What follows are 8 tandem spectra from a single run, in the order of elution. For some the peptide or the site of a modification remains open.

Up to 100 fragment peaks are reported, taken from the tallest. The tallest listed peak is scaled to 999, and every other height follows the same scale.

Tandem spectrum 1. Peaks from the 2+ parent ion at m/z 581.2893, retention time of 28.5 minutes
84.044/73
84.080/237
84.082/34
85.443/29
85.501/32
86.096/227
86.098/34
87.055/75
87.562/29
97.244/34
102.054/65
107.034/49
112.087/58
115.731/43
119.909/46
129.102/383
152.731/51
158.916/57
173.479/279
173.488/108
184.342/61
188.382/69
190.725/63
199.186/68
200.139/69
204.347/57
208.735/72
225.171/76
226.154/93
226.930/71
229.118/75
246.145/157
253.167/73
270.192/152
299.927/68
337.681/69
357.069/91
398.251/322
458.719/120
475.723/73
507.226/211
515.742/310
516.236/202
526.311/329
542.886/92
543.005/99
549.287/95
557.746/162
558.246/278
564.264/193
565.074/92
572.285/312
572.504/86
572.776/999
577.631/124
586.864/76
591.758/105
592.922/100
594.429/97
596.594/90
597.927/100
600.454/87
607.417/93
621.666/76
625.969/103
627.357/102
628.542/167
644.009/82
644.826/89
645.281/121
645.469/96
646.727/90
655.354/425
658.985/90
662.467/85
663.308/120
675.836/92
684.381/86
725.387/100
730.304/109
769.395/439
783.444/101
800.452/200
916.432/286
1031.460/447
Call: RLQQENM[Oxidation]NL - near certain
Chemical formula: C46H80N16O17S; Organism: Homo sapiens
Labelled peaks:
parent-NH3++	572.776
b6+	769.395
b5+	655.354
b4+	526.311
b3+	398.251
parent-H2O++	572.285
b8++	515.742
b7+	916.432
L/I immonium	86.096
y4+	507.226
y2+	246.145
b2+	270.192
b7++	458.719
a5+	627.357
parent-CH4SO++	549.287
y2-NH3+	229.118
N immonium	87.055
E-H2O immonium	84.044
b2-NH3+	253.167
E immonium	102.054
R-NH3 immonium	112.087

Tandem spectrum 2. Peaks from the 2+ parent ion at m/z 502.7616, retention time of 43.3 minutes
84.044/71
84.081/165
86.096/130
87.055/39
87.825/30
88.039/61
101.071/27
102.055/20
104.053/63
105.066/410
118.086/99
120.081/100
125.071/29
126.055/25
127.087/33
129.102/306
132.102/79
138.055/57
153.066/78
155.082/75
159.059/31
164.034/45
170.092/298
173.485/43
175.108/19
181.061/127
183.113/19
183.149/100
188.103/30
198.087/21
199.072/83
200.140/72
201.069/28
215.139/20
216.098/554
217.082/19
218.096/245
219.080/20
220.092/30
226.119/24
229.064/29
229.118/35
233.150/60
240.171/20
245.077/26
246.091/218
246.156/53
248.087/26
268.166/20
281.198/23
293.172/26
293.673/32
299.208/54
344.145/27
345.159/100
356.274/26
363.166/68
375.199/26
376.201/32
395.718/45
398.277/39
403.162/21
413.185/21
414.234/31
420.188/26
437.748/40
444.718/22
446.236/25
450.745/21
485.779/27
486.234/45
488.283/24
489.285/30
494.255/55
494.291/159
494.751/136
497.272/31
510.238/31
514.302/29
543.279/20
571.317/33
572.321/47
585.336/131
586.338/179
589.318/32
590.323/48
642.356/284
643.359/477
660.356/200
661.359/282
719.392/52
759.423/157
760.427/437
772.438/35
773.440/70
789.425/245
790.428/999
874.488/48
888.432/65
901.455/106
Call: SQFGPIERA - near certain
Chemical formula: C44H69N13O14; Organism: Homo sapiens
Labelled peaks:
b2+	216.098
y6+	642.356
y7+	789.425
y5+	585.336
L/I immonium	86.096
F immonium	120.081
b3-H2O+	345.159
b2-NH3+	199.072
E-H2O immonium	84.044
b3+	363.166
y2+	246.156
a2+	188.103
Q immonium	101.071
b4+	420.188
y3+	375.199
y5++	293.172
y4+	488.283
b2-H2O+	198.087
b4-NH3+	403.162
int. GPI	268.166
E immonium	102.055

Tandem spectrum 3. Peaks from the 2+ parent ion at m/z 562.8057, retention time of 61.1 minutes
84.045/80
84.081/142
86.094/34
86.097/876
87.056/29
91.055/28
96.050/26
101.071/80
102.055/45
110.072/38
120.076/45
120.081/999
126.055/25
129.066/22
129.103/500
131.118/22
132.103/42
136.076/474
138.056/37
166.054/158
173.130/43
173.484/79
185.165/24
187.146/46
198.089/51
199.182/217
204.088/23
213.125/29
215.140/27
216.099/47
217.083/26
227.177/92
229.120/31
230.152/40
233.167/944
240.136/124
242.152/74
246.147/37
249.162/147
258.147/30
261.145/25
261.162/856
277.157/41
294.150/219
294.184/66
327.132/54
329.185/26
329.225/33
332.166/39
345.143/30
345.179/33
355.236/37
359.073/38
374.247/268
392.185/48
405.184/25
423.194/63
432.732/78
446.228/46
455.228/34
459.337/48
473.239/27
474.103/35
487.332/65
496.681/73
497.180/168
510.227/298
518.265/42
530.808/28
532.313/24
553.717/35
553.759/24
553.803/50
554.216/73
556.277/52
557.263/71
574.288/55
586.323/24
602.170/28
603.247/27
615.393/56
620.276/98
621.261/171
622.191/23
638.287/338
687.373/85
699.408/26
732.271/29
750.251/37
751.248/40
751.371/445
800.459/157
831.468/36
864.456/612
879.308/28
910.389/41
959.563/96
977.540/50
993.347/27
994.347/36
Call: FLLIQSEKM[Oxidation] - near certain
Chemical formula: C51H85N11O15S; Organism: Homo sapiens
Labelled peaks:
F immonium	120.081
a2+	233.167
L/I immonium	86.097
b2+	261.162
y7+	864.456
y6+	751.371
y5+	638.287
y4+	510.227
b3+	374.247
y2+	294.150
int. LL-CO	199.182
y5-NH3+	621.261
y1+	166.054
y7-CH4SO+	800.459
K-NH3 immonium	84.081
int. EK-H2O	240.136
y5-H2O+	620.276
b8+	959.563
int. LL	227.177
y6-CH4SO+	687.373
Q immonium	101.071
E-H2O immonium	84.045
y7++	432.732
int. IQ	242.152
b4+	487.332
y3+	423.194
b5+	615.393
y5-CH4SO+	574.288
int. QSE-H2O	327.132
int. QS-H2O	198.089
parent-H2O++	553.803
y8+	977.540
a4+	459.337
int. QS	216.099
y4-CH4SO+	446.228
E immonium	102.055
y2-CH4SO+	230.152
int. LIQ	355.236
b7+	831.468
int. SEK	345.179
int. EK	258.147
int. QSE	345.143
parent-CH4SO++	530.808
int. QSEK	473.239
int. IQS	329.185
int. SE	217.083
y3-H2O+	405.184

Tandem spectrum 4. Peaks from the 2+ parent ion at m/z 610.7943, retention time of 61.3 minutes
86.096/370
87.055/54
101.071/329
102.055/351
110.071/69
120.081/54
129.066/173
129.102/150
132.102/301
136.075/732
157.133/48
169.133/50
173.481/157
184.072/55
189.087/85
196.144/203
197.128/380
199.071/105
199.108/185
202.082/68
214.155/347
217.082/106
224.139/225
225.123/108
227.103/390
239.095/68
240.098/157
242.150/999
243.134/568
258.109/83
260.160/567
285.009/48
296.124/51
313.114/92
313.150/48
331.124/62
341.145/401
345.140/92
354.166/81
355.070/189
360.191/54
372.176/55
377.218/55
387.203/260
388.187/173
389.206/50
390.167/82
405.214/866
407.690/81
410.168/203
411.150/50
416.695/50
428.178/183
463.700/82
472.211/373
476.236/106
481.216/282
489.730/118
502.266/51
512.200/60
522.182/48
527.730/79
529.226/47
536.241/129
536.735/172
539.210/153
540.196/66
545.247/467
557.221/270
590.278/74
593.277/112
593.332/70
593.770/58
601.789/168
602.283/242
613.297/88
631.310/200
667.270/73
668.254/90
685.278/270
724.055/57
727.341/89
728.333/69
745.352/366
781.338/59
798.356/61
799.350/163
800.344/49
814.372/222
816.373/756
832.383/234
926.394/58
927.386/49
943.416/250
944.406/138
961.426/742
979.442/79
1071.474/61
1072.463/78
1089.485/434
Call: QLYPENSEQL - near certain
Chemical formula: C53H81N13O20; Organism: Homo sapiens
Labelled peaks:
b2+	242.150
b3+	405.214
y7+	816.373
b8+	961.426
Y immonium	136.075
y2-NH3+	243.134
y2+	260.160
b9+	1089.485
int. PEN	341.145
int. PE	227.103
L/I immonium	86.096
b6+	745.352
E immonium	102.055
a2+	214.155
a1+	101.071
y1+	132.102
int. PENSE	557.221
int. PENSEQ	685.278
b3-H2O+	387.203
b8-H2O+	943.416
parent-NH3++	602.283
b7+	832.383
b2-H2O+	224.139
b7-H2O+	814.372
b5+	631.310
int. PE-CO	199.108
int. PENS	428.178
b3-NH3+	388.187
parent-H2O++	601.789
y7-NH3+	799.350
int. EQ-H2O	240.098
b8-NH3+	944.406
b2-NH3+	225.123
int. SE	217.082
y4+	476.236
int. SE-H2O	199.071
int. ENS-H2O	313.114
int. SEQ	345.140
b6-H2O+	727.341
b5-H2O+	613.297
int. SE-CO	189.087
int. EQ	258.109
int. YPE	390.167
y8+	979.442
b9-NH3+	1072.463
y5+	590.278
int. NS	202.082
int. ENS	331.124
y7-H2O+	798.356
b9-H2O+	1071.474
a3+	377.218
int. NS-H2O	184.072
y3-NH3+	372.176
N immonium	87.055
b4+	502.266
y3+	389.206

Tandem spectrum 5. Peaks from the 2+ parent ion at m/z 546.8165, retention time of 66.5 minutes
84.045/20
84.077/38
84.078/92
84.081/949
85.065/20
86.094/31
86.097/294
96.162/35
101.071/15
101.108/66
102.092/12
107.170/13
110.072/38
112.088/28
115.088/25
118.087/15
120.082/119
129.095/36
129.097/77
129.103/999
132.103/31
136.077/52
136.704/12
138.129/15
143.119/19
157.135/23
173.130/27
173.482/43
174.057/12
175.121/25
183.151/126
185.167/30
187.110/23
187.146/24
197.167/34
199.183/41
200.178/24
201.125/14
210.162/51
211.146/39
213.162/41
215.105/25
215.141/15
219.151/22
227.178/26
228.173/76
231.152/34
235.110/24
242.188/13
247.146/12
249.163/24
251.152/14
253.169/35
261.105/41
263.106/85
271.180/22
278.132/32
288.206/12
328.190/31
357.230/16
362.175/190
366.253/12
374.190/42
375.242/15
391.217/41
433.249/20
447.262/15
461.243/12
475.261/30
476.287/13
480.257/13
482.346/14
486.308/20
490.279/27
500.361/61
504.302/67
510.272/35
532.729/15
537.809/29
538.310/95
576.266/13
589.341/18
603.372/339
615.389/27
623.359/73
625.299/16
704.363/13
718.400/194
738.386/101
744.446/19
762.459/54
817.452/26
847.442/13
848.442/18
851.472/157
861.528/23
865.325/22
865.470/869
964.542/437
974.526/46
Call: KVFDVIIRC - near certain
Chemical formula: C50H85N13O12S; Organism: Homo sapiens
Labelled peaks:
K-NH3 immonium	84.081
y7+	865.470
y8+	964.542
y5+	603.372
L/I immonium	86.097
y6+	718.400
int. VFD	362.175
F immonium	120.082
parent-NH3++	538.310
b2+	228.173
y4+	504.302
a1+	101.108
b2-H2O+	210.162
y3-NH3+	374.190
y3+	391.217
y2-NH3+	261.105
b2-NH3+	211.146
y2+	278.132
int. DVI	328.190
int. FDVI	475.261
R-NH3 immonium	112.088
a2+	200.178
b8++	486.308
y7-NH3+	848.442
b5+	589.341
b3-H2O+	357.230
b3+	375.242
int. VFDV	461.243

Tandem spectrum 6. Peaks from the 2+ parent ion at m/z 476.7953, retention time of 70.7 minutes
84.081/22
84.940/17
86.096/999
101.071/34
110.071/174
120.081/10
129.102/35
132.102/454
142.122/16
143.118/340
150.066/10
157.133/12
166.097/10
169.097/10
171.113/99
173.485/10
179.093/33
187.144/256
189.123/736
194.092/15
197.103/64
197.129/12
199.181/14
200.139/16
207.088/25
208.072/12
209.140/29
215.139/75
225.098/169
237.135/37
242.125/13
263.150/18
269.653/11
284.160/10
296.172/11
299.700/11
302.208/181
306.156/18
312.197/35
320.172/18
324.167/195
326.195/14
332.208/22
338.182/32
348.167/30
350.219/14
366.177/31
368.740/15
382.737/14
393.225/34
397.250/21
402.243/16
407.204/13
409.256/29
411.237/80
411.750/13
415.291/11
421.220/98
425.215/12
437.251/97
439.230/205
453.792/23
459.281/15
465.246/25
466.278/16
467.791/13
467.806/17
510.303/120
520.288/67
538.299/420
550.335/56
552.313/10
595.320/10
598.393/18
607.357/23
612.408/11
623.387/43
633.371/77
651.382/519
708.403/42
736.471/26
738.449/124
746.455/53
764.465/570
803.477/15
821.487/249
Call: TISHVIIGL - toss-up; or SHVLTLLGL - toss-up
More than one sequence is compatible with the scan.
Labelled peaks (top candidate):
L/I immonium	86.096
y2+	189.123
b7+	764.465
b6+	651.382
y1+	132.102
b5+	538.299
a2+	187.144
b8+	821.487
b4+	439.230
int. SHV	324.167
y3+	302.208
H immonium	110.071
int. SH	225.098
y7+	738.449
a5+	510.303
y2-H2O+	171.113
b4-H2O+	421.220
int. ISHV	437.251
a4+	411.237
b6-H2O+	633.371
b2+	215.139
b5-H2O+	520.288
int. SH-CO	197.103
b7-H2O+	746.455
a6+	623.387
int. HV	237.135
int. ISH	338.182
int. HV-CO	209.140
a7+	736.471
int. SH-H2O	207.088
int. SHV-H2O	306.156
int. ISH-H2O	320.172
b8-H2O++	402.243
b8-H2O+	803.477
int. HVI	350.219
b7++	382.737
b6++	326.195
parent-H2O++	467.791
b2-H2O+	197.129
y4+	415.291
b5++	269.653
b3-H2O+	284.160

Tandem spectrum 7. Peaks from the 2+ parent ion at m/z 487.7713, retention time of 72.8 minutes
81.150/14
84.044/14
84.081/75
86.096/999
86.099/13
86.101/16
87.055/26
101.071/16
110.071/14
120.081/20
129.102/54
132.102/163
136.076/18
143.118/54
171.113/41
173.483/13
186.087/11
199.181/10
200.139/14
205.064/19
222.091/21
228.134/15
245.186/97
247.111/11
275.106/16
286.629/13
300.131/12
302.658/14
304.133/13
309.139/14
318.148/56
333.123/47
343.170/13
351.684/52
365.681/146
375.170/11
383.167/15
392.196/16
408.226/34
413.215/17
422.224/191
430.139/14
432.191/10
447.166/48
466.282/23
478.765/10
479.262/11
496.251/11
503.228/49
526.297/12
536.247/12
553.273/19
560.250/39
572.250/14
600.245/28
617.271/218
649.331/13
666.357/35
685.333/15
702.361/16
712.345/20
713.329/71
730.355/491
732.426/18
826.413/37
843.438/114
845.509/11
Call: AVM[Oxidation]GQNLIL - near certain
Chemical formula: C42H75N11O13S; Organism: Homo sapiens
Labelled peaks:
L/I immonium	86.096
b7+	730.355
b6+	617.271
y1+	132.102
b8+	843.438
y2+	245.186
b7-NH3+	713.329
b3+	318.148
a2+	143.118
b5+	503.228
int. M[Oxidation]GQN	447.166
int. M[Oxidation]GQ	333.123
b2+	171.113
b8-NH3+	826.413
b7-CH4SO+	666.357
b6-NH3+	600.245
N immonium	87.055
b7-H2O+	712.345
int. M[Oxidation]G	205.064
b6-CH4SO+	553.273
int. GQNL	413.215
a7+	702.361
Q immonium	101.071
int. NL	228.134
int. NL-CO	200.139
Q-NH3 immonium	84.044
int. VM[Oxidation]G	304.133
int. GQN	300.131
int. VM[Oxidation]	247.111
int. GQ	186.087
b4+	375.170
parent-NH3++	479.262
int. VM[Oxidation]GQ	432.191
parent-H2O++	478.765

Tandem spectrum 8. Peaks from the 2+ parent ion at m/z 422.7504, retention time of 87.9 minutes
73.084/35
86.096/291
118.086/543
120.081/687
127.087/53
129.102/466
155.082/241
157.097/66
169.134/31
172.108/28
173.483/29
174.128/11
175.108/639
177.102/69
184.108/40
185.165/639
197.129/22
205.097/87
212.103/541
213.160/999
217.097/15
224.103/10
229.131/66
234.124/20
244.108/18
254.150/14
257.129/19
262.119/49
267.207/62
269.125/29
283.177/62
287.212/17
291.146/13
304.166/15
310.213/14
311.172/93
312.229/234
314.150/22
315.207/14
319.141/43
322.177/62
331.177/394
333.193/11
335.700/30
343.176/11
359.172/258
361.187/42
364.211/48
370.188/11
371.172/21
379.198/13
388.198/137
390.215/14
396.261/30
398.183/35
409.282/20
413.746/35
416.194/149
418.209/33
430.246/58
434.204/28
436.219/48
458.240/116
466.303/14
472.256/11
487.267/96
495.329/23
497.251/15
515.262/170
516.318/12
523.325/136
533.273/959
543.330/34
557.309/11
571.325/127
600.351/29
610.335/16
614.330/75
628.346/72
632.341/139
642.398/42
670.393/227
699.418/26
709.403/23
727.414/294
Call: VLVPGGFGV - near certain
Chemical formula: C41H65N9O10; Organism: Homo sapiens
Labelled peaks:
b2+	213.160
y6+	533.273
F immonium	120.081
y2+	175.108
a2+	185.165
y1+	118.086
int. PGG	212.103
b8+	727.414
L/I immonium	86.096
int. PGGF	359.172
int. PG	155.082
b3+	312.229
b7+	670.393
int. PGGFG	416.194
y7+	632.341
b6+	523.325
int. VPGG	311.172
int. GF	205.097
int. GF-CO	177.102
y2-H2O+	157.097
y3+	322.177
int. PG-CO	127.087
int. GGF	262.119
y5+	436.219
int. GGFG	319.141
y4-H2O+	361.187
a7+	642.398
parent-H2O++	413.746
int. VP-CO	169.134
a8+	699.418
a6+	495.329
b8-H2O+	709.403
int. VP	197.129
b4+	409.282
y3-H2O+	304.166
int. LVP	310.213
int. VPG	254.150
b5+	466.303
y4+	379.198

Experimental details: Taxonomy: Homo sapiens. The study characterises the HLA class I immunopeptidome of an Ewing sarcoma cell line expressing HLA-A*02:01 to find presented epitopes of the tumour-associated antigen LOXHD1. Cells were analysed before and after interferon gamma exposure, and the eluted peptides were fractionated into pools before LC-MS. Conditions of this sample: run type: fraction series; strain: SK-N-MC expressing HLA-A*02:01; material: cells; health: Ewing sarcoma; treatment: interferon gamma; dose: 100 IU/mL; time: 24 h; extract: HLA class I peptides (bb7.2 immunoprecipitation); fraction: 5. Protease digestion: not performed. Acquisition: HCD on Orbitrap Fusion.